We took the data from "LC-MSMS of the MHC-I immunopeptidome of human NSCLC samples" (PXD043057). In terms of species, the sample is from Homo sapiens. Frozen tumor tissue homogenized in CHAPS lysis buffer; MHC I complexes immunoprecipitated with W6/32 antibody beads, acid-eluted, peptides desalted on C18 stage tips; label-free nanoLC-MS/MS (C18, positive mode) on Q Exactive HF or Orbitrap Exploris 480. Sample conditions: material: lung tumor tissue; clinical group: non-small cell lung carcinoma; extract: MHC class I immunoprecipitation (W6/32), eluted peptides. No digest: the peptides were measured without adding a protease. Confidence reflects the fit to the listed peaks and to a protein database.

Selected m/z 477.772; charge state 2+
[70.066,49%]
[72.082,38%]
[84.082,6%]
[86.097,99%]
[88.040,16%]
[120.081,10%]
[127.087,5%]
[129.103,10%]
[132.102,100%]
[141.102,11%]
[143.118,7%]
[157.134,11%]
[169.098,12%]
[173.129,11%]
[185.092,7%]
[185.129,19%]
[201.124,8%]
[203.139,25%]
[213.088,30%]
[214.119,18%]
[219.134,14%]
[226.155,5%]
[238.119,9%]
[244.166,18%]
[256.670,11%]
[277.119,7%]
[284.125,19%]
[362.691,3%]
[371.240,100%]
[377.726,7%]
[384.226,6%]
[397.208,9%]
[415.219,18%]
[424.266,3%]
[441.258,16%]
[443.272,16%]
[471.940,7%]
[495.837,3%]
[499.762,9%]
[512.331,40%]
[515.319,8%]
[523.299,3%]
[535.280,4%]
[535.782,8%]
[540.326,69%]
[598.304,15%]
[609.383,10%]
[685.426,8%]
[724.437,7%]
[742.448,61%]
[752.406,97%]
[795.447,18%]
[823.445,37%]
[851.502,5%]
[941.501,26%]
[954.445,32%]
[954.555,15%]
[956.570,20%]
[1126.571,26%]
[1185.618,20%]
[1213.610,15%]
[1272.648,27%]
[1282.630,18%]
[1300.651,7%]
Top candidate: AVRNVPDAL
Confidence in the match: 99%
Molecular formula: C41H71N13O13
Monoisotopic mass: 953.5294 Da
Bond coverage: 4 of 8
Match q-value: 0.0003
Source protein: PH domain leucine-rich repeat-containing protein phosphatase 1 (PHLPP1, O60346)
Protein positions: 1388-1396
Taxon: Homo sapiens
Assignments: 70.066 (immonium P); 72.082 (immonium V); 86.097 (immonium L/I); 88.040 (immonium D); 132.102 (y1); 143.118 (a2); 185.092 (internal PD-CO); 185.129 (y2-H2O); 203.139 (y2); 213.088 (internal PD); 214.119 (internal NV); 284.125 (internal PDA); 397.208 (y4-H2O); 415.219 (y4); 441.258 (b4); 512.331 (a5); 523.299 (b5-NH3); 540.326 (b5); 752.406 (b7); 795.447 (a8); 823.445 (b8)